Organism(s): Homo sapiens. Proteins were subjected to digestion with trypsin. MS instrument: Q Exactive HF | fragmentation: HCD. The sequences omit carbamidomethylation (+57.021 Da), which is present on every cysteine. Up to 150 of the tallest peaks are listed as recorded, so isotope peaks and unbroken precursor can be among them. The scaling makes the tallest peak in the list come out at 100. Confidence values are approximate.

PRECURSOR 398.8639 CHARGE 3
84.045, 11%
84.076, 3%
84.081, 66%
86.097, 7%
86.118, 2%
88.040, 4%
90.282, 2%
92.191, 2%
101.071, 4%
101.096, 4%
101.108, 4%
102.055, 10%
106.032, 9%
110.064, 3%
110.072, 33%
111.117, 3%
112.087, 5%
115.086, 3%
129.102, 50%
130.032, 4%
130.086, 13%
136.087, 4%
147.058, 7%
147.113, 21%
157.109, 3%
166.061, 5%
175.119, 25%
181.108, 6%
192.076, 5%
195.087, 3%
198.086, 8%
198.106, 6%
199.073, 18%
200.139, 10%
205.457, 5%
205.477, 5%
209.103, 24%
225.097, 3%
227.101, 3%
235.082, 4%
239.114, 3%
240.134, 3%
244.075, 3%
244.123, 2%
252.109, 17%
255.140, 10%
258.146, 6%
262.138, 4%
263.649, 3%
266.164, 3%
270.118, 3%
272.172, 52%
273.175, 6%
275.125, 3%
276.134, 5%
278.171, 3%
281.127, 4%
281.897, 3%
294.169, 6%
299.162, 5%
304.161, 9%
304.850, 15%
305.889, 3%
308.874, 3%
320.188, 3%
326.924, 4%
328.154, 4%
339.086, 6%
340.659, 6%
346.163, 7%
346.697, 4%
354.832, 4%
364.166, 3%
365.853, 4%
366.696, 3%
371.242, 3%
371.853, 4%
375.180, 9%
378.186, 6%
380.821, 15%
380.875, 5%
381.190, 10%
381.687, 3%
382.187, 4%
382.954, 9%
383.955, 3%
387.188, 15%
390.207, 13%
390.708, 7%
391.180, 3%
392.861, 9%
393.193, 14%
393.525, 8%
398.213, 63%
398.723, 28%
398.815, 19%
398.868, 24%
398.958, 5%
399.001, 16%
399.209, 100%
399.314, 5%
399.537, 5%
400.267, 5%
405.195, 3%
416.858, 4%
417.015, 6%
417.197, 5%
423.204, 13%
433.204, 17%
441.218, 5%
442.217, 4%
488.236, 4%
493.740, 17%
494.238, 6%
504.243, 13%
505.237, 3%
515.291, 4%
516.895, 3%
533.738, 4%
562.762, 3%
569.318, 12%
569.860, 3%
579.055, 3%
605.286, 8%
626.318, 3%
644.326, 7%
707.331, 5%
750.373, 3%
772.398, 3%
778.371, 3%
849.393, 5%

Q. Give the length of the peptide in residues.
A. It has 10 residues.

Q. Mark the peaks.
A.
175.119 y1 +R
304.161 y2 +E
433.204 y3 +E
504.243 y4 +A
605.286 y5 +T
533.738 y9++
129.102 b2++ +KK
381.687 b7++
157.109 y1-H2O
101.108 a1
392.861 precursor-H2O+++
393.193 precursor-NH3+++
84.045 immonium E-H2O
84.081 immonium K-NH3
102.055 immonium E
112.087 immonium R-NH3
393.525 precursor-NH3+++ M+1

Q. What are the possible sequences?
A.
1. KKGEM(+15.99)TAEER, very strong, 99%

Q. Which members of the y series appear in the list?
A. y1, y2, y3, y4, y5 and y9.